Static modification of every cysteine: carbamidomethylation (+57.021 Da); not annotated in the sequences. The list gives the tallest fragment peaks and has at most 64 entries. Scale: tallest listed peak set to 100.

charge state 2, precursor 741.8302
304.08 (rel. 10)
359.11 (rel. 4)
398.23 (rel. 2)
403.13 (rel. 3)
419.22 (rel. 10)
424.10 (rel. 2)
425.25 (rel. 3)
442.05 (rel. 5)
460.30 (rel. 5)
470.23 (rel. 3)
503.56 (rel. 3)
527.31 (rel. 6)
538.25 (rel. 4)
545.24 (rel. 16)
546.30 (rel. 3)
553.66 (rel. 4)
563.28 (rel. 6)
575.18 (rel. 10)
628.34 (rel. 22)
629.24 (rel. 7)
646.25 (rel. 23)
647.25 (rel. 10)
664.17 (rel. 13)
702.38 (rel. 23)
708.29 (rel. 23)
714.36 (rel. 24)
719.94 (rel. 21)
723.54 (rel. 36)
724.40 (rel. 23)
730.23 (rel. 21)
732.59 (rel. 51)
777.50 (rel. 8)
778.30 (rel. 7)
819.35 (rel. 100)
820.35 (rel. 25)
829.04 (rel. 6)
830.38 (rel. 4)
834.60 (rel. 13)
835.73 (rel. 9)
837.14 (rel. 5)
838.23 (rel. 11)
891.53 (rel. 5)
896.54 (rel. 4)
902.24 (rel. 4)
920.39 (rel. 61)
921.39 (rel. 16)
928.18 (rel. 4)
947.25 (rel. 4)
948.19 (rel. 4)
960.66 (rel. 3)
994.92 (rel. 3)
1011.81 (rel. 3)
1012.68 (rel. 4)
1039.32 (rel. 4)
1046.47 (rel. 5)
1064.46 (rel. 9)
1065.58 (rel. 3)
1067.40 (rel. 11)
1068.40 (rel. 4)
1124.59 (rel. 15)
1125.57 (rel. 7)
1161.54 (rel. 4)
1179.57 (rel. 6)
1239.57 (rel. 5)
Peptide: GSVDGFTPM(ox)GVDER (prob. 0.98)
Molecular formula: C61H95N17O24S
Theoretical neutral mass: 1481.6457 Da
Precursor mass error: +0.1 ppm
Matched intensity: 56%
Cleavage: one end was not made by the enzyme
Fragment annotation: y2 at 304.08, b4 at 359.11, b5-18 at 398.23, y3 at 419.22, b6-18 at 545.24, b6-18 13C at 546.30, b6 at 563.28, y5 at 575.18, b7-18 at 646.25, b7-18 13C at 647.25, b7 at 664.17, precursor-18^2+ at 732.59, y7 at 819.35, y7 13C at 820.35, y8 at 920.39, y8 13C at 921.39, b10-18 at 947.25, b11-18 at 1046.47, b11 at 1064.46, b11 13C at 1065.58, y9 at 1067.40, y9 13C at 1068.40, y10 at 1124.59, y10 13C at 1125.57, b12-18 at 1161.54, b12 at 1179.57, y11 at 1239.57

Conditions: Organism(s): Arabidopsis thaliana. Protease for the digest: trypsin. These spectra were measured on LTQ Orbitrap Velos. MS2 resolution: low (0.5 m/z tolerance).